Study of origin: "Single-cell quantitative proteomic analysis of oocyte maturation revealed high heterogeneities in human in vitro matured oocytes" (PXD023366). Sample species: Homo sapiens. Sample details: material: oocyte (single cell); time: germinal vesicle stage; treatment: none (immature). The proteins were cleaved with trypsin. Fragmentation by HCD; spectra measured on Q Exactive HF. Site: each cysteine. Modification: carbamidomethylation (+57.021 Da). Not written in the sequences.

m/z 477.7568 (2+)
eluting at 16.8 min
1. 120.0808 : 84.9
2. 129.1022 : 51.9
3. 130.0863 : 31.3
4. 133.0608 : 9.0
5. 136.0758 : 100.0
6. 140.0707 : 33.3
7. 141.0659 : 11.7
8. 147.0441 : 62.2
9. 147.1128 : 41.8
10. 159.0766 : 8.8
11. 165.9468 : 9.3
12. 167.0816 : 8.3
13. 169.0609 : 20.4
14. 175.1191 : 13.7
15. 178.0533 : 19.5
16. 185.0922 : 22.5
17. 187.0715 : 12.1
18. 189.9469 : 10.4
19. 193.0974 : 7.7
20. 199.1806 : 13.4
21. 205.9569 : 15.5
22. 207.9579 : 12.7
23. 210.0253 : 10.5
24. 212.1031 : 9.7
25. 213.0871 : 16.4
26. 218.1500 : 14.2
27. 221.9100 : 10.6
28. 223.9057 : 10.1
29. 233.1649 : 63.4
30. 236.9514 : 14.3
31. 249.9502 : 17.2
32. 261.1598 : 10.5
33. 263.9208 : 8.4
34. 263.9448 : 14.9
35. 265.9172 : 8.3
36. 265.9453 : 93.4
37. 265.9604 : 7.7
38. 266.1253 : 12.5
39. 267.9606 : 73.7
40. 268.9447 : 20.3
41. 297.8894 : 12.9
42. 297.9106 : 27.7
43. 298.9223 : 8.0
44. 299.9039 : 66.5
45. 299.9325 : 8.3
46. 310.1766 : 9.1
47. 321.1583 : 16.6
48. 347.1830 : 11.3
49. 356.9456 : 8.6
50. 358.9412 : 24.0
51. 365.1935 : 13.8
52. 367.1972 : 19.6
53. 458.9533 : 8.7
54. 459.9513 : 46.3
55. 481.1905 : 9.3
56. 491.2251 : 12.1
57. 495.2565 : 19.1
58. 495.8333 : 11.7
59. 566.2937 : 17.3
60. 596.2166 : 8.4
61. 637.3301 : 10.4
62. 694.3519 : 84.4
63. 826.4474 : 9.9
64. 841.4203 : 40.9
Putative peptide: IFGAAGAGYK, probability 0.99
Modified residues: none | Elemental formula: C45H67N11O12 | Matched intensity: 38% | Cleavages seen: 8 of 9 | Organism: Homo sapiens | Neutral mass: 953.499 Da | Order taken from the database: G6-A7
Ion assignments:
147.1128  y1
310.1766  y2
367.1972  y3
495.2565  y5
566.2937  y6
637.3301  y7
694.3519  y8
841.4203  y9
261.1598  b2
129.1022  y1-H2O
130.0863  y1-NH3
233.1649  a2
120.0808  immonium F
136.0758  immonium Y